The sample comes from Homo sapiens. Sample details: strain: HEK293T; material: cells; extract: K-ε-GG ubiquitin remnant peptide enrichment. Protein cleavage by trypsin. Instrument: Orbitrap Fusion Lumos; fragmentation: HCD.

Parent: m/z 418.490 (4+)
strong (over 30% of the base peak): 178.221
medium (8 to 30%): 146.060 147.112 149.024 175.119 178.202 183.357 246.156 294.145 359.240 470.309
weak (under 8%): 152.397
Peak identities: y1 175.119, y2 246.156, y3 359.240, b4 470.309
Proposed peptide: RVTIM(+15.99)PK(+114.04)DIQLAR (confidence 90%)
Elemental formula: C71H127N23O21S | Monoisotopic mass: 1669.9298 Da | Intensity explained: 30% | Bond coverage: 4 of 12 | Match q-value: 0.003 | Neutral mass: 1669.931 Da | Residues the ladder does not order: R1-I4, M5-Q10